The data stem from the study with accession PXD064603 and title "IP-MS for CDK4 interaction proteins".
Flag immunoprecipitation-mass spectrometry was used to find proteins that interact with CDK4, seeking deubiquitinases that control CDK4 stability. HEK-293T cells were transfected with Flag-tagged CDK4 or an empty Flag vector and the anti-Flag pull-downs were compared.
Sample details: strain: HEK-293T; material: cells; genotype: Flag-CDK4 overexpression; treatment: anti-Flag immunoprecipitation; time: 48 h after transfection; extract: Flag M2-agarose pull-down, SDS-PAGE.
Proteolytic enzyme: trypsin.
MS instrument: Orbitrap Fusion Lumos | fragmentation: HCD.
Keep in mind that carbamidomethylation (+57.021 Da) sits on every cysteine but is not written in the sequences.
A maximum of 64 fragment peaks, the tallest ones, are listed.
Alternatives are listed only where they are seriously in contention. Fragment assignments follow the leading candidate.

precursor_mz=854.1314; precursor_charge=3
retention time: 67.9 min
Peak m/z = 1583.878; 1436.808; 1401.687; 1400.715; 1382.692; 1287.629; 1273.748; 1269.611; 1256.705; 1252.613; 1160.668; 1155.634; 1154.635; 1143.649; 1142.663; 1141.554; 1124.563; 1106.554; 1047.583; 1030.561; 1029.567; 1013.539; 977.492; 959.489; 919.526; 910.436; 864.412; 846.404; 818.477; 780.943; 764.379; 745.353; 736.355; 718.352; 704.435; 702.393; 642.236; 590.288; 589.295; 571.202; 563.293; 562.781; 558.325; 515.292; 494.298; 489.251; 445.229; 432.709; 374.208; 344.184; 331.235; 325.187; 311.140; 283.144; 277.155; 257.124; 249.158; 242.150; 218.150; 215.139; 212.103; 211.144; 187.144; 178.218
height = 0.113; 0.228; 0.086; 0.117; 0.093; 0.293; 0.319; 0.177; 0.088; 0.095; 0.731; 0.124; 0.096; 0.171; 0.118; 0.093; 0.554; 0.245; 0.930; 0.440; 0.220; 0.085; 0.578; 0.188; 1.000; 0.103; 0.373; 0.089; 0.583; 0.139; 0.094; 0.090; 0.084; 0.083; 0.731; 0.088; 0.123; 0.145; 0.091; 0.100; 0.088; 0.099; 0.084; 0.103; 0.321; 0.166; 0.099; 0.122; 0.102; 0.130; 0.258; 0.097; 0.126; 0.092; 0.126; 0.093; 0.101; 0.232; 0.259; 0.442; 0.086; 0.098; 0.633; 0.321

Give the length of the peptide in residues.
Its length is 21 residues.

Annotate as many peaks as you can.
a_2 = 187.14; internal-PL = 211.14; internal-NP = 212.10; b_2 = 215.14; y_2 = 218.15; internal-QL = 242.15; internal-YL-CO = 249.16; internal-QQ = 257.12; internal-YL = 277.16; internal-FY-CO = 283.14; internal-FY = 311.14; internal-NPL = 325.19; y_3 = 331.24; b_3 = 344.18; internal-PLY = 374.21; b_4 = 445.23; y_4 = 494.30; y_9-H2O 2+ = 515.29; internal-PLYLA = 558.33; b_5-H2O = 590.29; y_6 = 704.44; b_6 = 736.36; y_7 = 818.48; b_7-H2O = 846.40; b_7 = 864.41; y_8 = 919.53; b_8-H2O = 959.49; b_8 = 977.49; y_9-H2O = 1029.57; y_9-NH3 = 1030.56; y_9 = 1047.58; b_9-H2O = 1106.55; b_9 = 1124.56; y_10-H2O = 1142.66; y_10-NH3 = 1143.65; y_10 = 1160.67; b_10-H2O = 1269.61; y_11 = 1273.75; b_10 = 1287.63; b_11-H2O = 1382.69; b_11 = 1400.72; y_12 = 1436.81; y_13 = 1583.88

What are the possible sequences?
TLETYQQLFYLLQTNPLYLAK - almost certain, 99%

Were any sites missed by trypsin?
Zero missed sites.